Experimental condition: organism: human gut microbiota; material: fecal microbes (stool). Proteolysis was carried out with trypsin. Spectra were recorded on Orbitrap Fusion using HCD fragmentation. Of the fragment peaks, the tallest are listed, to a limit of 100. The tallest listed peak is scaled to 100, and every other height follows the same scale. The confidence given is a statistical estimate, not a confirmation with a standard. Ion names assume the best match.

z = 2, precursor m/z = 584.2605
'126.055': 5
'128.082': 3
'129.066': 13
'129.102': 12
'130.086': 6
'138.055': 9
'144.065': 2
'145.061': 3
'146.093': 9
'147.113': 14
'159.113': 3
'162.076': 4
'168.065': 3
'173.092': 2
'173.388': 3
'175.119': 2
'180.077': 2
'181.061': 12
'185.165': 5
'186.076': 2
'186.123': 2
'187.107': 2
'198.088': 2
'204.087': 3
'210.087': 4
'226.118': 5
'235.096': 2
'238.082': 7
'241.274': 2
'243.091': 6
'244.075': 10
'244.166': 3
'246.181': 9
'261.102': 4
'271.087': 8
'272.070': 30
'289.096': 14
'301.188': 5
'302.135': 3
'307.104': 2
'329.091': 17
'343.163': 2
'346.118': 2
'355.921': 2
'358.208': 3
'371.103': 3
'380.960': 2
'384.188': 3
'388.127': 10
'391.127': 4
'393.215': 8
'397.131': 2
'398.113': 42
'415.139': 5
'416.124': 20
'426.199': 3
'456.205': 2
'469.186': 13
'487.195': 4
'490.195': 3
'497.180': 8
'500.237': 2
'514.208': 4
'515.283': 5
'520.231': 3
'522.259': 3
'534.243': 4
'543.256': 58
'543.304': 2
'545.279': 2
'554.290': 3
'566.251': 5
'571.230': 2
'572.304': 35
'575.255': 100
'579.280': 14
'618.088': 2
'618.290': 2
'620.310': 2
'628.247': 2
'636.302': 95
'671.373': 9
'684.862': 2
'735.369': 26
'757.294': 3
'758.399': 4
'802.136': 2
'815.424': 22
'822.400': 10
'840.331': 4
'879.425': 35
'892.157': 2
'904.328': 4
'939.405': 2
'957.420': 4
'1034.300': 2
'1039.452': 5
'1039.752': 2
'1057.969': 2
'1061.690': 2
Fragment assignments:
mz,ion
147.113,y1
246.181,y2
393.215,y3
522.259,y4
579.280,y5
636.302,y6
735.369,y7
822.400,y8
879.425,y9
1039.452,y10
520.231,y10++
289.096,b2
346.118,b3
129.102,y1-H2O
130.086,y1-NH3
515.283,y5-CH4SO
572.304,y6-CH4SO
618.290,y6-H2O
671.373,y7-CH4SO
758.399,y8-CH4SO
815.424,y9-CH4SO
271.087,b2-H2O
272.070,b2-NH3
329.091,b3-NH3
415.139,b4-H2O
416.124,b4-NH3
514.208,b5-H2O
571.230,b6-H2O
628.247,b7-H2O
757.294,b8-H2O
904.328,b9-H2O
261.102,a2
575.255,precursor-H2O++
145.061,int. GS
159.113,int. SV-CO
187.107,int. SV
343.163,int. VGGE
391.127,int. GGEM(+15.99)
Candidate: QC(+57.02)GSVGGEM(+15.99)VK (0.99)
Modifications: carbamidomethylation on C2 and oxidation on M9 | Elemental formula: C45H78N14O18S2 | Monoisotopic mass: 1166.5060 Da | Neutral mass: 1166.506 Da | Residues the ladder does not order: none